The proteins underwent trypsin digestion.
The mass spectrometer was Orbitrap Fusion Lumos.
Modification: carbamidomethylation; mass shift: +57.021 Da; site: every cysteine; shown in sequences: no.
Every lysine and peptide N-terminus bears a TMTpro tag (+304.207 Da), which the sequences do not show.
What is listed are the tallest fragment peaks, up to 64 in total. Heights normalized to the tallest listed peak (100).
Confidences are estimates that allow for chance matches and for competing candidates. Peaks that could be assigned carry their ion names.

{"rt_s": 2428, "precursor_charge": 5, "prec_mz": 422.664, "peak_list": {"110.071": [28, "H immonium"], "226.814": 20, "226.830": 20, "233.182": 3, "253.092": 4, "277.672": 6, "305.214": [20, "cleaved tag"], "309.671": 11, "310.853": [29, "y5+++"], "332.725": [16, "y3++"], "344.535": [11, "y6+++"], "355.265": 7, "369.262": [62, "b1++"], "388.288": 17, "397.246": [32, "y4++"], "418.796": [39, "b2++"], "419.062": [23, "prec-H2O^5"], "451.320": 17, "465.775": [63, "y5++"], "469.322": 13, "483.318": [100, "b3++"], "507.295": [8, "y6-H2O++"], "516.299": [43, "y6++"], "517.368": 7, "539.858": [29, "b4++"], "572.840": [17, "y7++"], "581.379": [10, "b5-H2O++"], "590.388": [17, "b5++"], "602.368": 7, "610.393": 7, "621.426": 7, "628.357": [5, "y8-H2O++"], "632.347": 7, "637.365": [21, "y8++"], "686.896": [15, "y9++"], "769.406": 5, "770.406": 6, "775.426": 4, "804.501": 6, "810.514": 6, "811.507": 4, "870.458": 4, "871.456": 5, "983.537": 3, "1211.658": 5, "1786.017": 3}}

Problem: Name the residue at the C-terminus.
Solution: Arginine, i.e. R.

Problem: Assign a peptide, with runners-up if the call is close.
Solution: KVELTHEGKR
Certainty: secure

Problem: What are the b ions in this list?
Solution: b1, b2, b3, b4 and b5.